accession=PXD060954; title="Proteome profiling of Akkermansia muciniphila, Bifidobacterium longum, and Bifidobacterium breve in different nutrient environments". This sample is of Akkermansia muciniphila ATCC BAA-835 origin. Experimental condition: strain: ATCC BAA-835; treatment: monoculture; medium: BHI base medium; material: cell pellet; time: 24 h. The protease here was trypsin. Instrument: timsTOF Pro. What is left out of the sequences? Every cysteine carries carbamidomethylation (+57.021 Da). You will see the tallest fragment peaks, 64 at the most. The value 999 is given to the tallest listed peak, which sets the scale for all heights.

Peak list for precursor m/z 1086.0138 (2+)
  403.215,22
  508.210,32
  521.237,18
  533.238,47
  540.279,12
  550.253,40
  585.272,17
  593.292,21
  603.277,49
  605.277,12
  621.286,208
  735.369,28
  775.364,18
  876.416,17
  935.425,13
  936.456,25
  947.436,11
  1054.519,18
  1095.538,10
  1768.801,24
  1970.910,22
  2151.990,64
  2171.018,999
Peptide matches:
1) LSTTM(+15.99)APGTAEGTTTITQDMK (almost certain, 99%)
Elemental formula: C88H151N23O36S2
Theoretical neutral mass: 2170.0134 Da
Precursor mass error: -0.1 ppm
Bond coverage: 11 of 20
Precursor neutral mass: 2170.013 Da
Cleavage: one end was not made by the enzyme
Peak annotations: 403.215 -> b4; 521.237 -> y4; 550.253 -> b5; 593.292 -> a6; 603.277 -> b6-H2O; 621.286 -> b6; 735.369 -> y6; 775.364 -> b8; 876.416 -> b9; 935.425 -> y18^2+; 947.436 -> b10; 1095.538 -> y10; 1768.801 -> y17; 1970.910 -> y19; 2171.018 -> precursor